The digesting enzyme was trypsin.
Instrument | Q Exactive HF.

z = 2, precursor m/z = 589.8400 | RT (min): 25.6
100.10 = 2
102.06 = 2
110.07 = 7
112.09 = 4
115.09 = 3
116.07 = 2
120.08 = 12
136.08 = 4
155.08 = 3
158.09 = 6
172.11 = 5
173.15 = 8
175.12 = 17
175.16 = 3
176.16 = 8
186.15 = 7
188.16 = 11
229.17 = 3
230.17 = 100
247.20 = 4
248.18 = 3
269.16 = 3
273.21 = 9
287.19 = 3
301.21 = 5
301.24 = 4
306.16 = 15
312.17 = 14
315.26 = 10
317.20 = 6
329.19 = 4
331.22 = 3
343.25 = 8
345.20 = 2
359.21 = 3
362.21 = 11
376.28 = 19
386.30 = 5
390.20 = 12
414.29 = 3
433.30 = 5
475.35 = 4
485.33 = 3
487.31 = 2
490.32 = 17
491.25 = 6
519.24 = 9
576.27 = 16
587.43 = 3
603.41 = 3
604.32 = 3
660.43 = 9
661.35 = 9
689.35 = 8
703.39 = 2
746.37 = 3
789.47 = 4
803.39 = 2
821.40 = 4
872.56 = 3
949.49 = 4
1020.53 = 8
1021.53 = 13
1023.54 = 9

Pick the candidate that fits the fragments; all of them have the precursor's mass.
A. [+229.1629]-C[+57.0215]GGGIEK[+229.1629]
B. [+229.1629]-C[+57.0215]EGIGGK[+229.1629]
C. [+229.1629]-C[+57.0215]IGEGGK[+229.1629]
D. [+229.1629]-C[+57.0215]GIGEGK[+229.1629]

B: [+229.1629]-C[+57.0215]EGIGGK[+229.1629].

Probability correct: 90%
Identified fragments:
mz,ion
376.28,y1
433.30,y2
490.32,y3
603.41,y4
660.43,y5
789.47,y6
390.20,b1
519.24,b2
576.27,b3
689.35,b4
746.37,b5
803.39,b6
362.21,a1
491.25,a2
661.35,a4
102.06,imm E
230.17,intact tag